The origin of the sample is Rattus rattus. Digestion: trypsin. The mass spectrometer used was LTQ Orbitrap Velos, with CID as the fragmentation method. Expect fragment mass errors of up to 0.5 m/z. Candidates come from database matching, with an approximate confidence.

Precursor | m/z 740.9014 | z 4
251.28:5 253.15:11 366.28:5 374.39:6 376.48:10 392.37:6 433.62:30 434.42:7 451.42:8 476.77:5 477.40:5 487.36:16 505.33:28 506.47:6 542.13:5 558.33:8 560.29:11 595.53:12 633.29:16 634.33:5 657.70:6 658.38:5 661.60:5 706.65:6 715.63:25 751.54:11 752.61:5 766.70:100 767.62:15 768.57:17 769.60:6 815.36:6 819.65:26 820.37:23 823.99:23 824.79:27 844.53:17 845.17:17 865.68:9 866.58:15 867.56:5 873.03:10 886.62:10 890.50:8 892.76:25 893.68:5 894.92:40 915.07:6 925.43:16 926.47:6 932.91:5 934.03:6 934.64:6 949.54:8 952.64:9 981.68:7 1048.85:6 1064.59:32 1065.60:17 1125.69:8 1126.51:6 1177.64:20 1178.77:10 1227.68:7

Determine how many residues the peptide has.
Peptide length = 21 residues.

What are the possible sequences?
[+304.2054]-SLPPYSDIHDPLNILDDSGRK[+304.2054] - near certain

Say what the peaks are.
m/z 451.42: y1
m/z 751.54: y4
m/z 376.48: y4++
m/z 866.58: y5
m/z 766.70: y11++
m/z 823.99: y12++
m/z 892.76: y13++
m/z 633.29: y14+++
m/z 819.65: y19+++
m/z 392.37: b1
m/z 505.33: b2
m/z 253.15: b2++
m/z 949.54: b6
m/z 1064.59: b7
m/z 715.63: b10++
m/z 820.37: b12++
m/z 934.03: b14++
m/z 487.36: b2-H2O
m/z 844.53: b5-H2O
m/z 477.40: a2
m/z 595.53: y13+++ or y8-H2O++
m/z 1177.64: b8 or b19++
m/z 506.47: b2 iso1
m/z 752.61: y4 iso1
m/z 867.56: y5 iso1
m/z 1065.60: b7 iso1

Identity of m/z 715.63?
Ion: b10++. m/z: 715.63. Corresponds to the first 10 residues (SLPPYSDIHD), charge 2+.

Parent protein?
DNA-binding protein RFX6 (Rfx6, A0A8I6AS29, Rattus norvegicus), residues 825 to 845.

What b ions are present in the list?
b1, b2, b6, b7, b10, b12 and b14.